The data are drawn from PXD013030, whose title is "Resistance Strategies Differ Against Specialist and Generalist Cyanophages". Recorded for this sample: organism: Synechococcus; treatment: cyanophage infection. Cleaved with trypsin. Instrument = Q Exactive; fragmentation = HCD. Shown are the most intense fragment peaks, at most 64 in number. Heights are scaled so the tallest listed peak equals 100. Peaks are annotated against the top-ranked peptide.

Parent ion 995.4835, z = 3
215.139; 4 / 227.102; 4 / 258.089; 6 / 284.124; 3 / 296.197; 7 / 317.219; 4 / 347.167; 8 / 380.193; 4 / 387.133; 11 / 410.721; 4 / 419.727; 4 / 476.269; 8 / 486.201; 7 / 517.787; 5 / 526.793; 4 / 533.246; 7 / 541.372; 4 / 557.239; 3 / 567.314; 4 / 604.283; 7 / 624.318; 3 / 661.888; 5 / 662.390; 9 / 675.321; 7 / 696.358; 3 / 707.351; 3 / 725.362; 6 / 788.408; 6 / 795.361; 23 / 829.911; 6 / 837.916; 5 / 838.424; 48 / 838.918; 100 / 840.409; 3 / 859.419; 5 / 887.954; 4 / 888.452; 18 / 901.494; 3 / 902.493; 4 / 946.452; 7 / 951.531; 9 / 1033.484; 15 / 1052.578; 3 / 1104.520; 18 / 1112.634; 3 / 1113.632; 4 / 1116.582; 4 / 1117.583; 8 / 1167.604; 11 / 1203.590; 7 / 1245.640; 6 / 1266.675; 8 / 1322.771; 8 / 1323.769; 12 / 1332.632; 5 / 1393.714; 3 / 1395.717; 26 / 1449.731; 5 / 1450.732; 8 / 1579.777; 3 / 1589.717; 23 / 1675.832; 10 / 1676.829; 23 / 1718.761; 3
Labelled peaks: 317.219 (y3), 567.314 (y5), 696.358 (y6), 859.419 (y7), 946.452 (y8), 1033.484 (y9), 1104.520 (y10), 1203.590 (y11), 1332.632 (y12), 1589.717 (y14), 795.361 (y14(2+)), 1718.761 (y15), 380.193 (b3), 624.318 (b5), 725.362 (b6), 419.727 (b7(2+)), 951.531 (b8), 476.269 (b8(2+)), 1052.578 (b9), 526.793 (b9(2+)), 1167.604 (b10), 1266.675 (b11), 1395.717 (b12), 707.351 (b6-H2O), 410.721 (b7-H2O(2+)), 517.787 (b9-H2O(2+)), 387.133 (int EPC(cam)), 486.201 (int VEPC(cam)), 557.239 (int PC(cam)EVA)
Proposed peptide: HELPFTLLTDVEPC(cam)EVASSYESYGLK
Est. probability: 99%
PTMs: carbamidomethylation on C14 | Chemical formula: C134H202N30O45S | Theoretical neutral mass: 2983.4161 Da | Precursor mass error: +4.2 ppm | Backbone bonds with an ion: 18 of 25 | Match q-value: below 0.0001
Probable co-eluting peptide: LTVPEGFQSQLLAAWGDR, 2+, precursor 994.52. Ions: 215.139 (b2), 347.167 (y3), 533.246 (y4), 604.283 (y5), 675.321 (y6), 788.408 (y7), 901.494 (y8), 1116.582 (y10)